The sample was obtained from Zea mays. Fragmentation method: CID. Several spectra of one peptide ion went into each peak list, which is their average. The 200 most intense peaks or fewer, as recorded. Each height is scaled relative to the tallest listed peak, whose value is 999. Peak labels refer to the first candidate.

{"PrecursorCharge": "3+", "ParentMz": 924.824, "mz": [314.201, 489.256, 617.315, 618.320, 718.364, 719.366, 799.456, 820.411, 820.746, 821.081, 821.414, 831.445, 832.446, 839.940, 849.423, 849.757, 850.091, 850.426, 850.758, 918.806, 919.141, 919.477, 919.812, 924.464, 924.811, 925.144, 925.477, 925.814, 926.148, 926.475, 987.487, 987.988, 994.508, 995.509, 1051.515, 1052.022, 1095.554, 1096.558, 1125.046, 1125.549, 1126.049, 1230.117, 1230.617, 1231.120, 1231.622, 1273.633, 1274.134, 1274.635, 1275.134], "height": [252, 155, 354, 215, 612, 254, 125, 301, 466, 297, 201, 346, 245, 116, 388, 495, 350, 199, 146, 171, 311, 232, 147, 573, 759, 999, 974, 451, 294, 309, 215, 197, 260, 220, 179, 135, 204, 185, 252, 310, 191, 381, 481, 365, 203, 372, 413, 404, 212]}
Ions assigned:
489.26,y5
617.32,y7 +GA
718.36,y8 +T
831.45,y9 +L
994.51,y10 +Y
1095.55,y11 +T
987.49,y20^2+
1051.52,y21^2+ +Q
1125.05,y22^2+ +F
1230.12,y24^2+ +PI
820.41,y24^3+
1273.63,y25^2+ +S
849.42,y25^3+
314.20,b3 +LLS
799.46,b7
918.81,precursor-18^3+
924.81,precursor^3+
618.32,y7 isotope
719.37,y8 isotope
820.75,y24^3+ isotope
821.08,y24^3+ 2nd isotope
821.41,y24^3+ 3rd isotope
832.45,y9 isotope
849.76,y25^3+ isotope
850.09,y25^3+ 2nd isotope
850.43,y25^3+ 3rd isotope
919.14,precursor-18^3+ isotope
919.48,precursor-18^3+ 2nd isotope
919.81,precursor-18^3+ 3rd isotope
925.14,precursor^3+ isotope
925.48,precursor^3+ 2nd isotope
925.81,precursor^3+ 3rd isotope
987.99,y20^2+ isotope
995.51,y10 isotope
1052.02,y21^2+ isotope
1096.56,y11 isotope
1125.55,y22^2+ isotope
1126.05,y22^2+ 2nd isotope
1230.62,y24^2+ isotope
1231.12,y24^2+ 2nd isotope
1231.62,y24^2+ 3rd isotope
1274.13,y25^2+ isotope
1274.64,y25^2+ 2nd isotope
1275.13,y25^2+ 3rd isotope
Peptide call: LLSPIFQGQGHLDASLTYLTGASGPTK (90%)
Mods: none
Elemental formula: C125H198N32O39
Theoretical neutral mass: 2771.4494 Da
Explained intensity: 91%
Bonds covered: 11 of 26